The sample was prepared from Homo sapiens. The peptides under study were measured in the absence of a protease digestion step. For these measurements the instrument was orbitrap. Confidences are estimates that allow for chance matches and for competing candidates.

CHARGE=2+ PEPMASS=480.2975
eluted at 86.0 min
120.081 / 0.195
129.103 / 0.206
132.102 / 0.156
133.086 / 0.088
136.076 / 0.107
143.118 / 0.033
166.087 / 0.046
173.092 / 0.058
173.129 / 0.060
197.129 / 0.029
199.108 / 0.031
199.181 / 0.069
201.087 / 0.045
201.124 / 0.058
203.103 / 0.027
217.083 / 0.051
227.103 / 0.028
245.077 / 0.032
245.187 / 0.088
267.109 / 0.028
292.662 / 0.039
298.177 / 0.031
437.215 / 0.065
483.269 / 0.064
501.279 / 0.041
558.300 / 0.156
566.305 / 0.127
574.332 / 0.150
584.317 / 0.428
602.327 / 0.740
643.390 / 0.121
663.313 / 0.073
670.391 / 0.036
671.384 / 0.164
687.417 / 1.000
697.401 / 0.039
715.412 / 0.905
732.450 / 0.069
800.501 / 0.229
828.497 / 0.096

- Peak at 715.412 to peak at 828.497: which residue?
  Here the gap is 113.085, a match for leucine or isoleucine (L/I) with its residue mass of 113.084.

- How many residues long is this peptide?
  9 residues in total.

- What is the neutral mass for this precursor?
  958.580 Da, the result of (m/z minus 1.00728) times 2.

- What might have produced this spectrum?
  RATATTLIL
Confidence in the match: almost certain, 99%
Lower-ranked matches: none close

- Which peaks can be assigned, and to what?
  687.417 a7 | 715.412 b7 | 602.327 b6 | 584.317 b6-H2O | 800.501 a8 | 132.102 y1 | 574.332 a6 | 828.497 b8 | 245.187 y2 | 732.450 y7 | 483.269 b5-H2O | 173.092 AT internal | 501.279 b5 | 697.401 b7-H2O | 292.662 b6-H2O++ | 203.103 TT internal

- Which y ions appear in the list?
  y1, y2 and y7.

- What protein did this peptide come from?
  UL16-binding protein 2 (ULBP2, Q9BZM5), residues 223 to 231 (other genes whose proteins hold it: 2).

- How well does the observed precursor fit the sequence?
  The calculated m/z equals 480.2978; accordingly, the error equals -0.7 ppm.